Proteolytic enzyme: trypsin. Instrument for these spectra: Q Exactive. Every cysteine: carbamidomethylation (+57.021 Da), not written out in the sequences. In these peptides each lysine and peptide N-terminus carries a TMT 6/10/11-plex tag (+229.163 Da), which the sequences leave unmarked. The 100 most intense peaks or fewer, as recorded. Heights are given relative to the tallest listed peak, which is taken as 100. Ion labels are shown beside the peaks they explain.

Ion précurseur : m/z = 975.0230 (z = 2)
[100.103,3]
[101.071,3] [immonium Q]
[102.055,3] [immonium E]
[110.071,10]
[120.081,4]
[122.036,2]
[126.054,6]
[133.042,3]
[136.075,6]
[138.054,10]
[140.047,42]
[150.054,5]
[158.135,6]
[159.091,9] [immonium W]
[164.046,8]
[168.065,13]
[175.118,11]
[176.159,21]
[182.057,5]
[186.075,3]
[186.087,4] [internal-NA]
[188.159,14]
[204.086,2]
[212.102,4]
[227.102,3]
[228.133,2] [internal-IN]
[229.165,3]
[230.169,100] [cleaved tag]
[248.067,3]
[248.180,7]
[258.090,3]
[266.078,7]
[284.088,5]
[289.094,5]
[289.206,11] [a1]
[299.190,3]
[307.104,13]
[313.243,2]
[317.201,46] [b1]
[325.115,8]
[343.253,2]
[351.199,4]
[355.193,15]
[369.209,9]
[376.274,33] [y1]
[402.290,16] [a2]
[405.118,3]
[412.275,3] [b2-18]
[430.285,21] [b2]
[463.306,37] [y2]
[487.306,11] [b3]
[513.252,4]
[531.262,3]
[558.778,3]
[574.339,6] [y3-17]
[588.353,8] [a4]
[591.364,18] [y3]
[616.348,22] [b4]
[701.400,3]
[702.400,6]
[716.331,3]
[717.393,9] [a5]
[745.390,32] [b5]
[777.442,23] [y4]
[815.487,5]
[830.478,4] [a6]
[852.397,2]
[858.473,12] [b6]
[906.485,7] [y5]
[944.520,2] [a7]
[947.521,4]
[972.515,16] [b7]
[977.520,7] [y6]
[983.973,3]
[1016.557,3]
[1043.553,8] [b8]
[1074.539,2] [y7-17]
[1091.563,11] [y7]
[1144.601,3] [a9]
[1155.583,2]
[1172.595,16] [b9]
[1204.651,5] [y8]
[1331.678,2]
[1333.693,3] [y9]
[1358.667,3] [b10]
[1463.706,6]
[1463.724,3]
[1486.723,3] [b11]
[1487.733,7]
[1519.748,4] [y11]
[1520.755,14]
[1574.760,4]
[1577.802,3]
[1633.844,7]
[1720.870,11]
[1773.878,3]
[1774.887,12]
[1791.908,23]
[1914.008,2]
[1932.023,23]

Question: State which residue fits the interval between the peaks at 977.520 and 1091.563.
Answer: Delta = 114.043; match: asparagine (N) (residue mass 114.043).

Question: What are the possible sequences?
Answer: SIGEEINAEWQSK, probability 0.99

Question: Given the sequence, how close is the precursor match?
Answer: m/z calculated: 975.0227. Resulting error: +0.4 ppm.